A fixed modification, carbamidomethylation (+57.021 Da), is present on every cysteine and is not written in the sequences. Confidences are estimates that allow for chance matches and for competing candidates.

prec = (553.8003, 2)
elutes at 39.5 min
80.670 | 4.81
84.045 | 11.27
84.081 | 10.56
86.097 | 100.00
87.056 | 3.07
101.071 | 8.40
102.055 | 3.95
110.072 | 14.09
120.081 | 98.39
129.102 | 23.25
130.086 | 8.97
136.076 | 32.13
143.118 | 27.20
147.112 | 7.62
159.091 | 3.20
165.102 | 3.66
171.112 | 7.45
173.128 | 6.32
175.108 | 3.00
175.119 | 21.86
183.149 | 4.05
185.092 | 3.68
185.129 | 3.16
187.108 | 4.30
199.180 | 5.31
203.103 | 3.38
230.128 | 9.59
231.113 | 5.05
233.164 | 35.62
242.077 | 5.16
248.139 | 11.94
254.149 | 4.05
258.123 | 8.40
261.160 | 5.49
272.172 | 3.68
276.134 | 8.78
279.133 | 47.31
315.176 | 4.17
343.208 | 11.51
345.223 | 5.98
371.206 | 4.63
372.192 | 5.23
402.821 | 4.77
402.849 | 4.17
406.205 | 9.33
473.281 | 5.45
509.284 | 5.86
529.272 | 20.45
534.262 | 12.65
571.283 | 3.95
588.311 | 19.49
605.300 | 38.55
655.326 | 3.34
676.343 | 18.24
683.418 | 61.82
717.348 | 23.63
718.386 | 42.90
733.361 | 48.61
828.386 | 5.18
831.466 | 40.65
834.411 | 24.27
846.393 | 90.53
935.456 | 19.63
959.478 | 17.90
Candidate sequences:
* QFILAQGSSR (99%)
Chemical formula: C48H79N15O15
Calculated monoisotopic mass: 1105.5880 Da
Mass error: -1.8 ppm
Matched intensity: 38%
Cleavages seen: 6 of 9
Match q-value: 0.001
From protein: Proline--tRNA ligase (A0A3Q0KMZ1)
Location: 457-466
Peak assignments: 175.119 y1; 406.205 y4; 534.262 y5; 605.300 y6; 718.386 y7; 831.466 y8; 276.134 b2; 258.123 b2-H2O; 371.206 b3-H2O; 372.192 b3-NH3; 101.071 a1; 248.139 a2; 84.045 imm Q-NH3; 86.097 imm L/I; 120.081 imm F
Looks chimeric with: GITTGFGEAPR (2+, m/z 553.28): 171.112 b2; 272.172 y2; 343.208 y3; 529.272 y5; 676.343 y6; 733.361 y7; 834.411 y8; 935.456 y9

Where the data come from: Material from Schistosoma mansoni was analysed. The sample: material: esophageal fragment of adult worm; time: adult, 45 days after mouse infection. The digest was prepared with trypsin. Instrument | Q Exactive HF.